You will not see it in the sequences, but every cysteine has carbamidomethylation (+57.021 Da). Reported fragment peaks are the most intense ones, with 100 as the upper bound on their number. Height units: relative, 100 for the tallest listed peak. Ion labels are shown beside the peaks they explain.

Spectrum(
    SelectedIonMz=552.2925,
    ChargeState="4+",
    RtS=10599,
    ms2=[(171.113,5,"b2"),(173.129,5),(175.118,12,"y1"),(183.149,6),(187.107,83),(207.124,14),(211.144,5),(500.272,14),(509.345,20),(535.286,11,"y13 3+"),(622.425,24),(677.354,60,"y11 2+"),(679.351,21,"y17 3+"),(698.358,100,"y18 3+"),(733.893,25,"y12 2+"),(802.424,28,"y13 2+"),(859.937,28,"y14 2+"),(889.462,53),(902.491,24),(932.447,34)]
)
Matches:
  LGGFLDHIVEEGFVRPQHR, probability 0.90
Chemical formula: C100H152N30O27
Error: -1.6 ppm
Cleavages seen: 7 of 18
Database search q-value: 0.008
Source protein: Cytokinin riboside 5'-monophosphate phosphoribohydrolase (PP_4871, Q88DF4)
Organism: Pseudomonas putida
Residues the ladder does not order: G3-L5, V9-H18

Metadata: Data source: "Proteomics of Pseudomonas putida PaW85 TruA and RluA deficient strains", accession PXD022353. This one is from Pseudomonas putida KT2440. The sample: strain: PaW85 (KT2440 isogenic); material: whole cells; genotype: wild type; medium: M9 glucose + casamino acids; time: mid-log phase. Digestion enzyme: trypsin. Spectra from LTQ Orbitrap XL.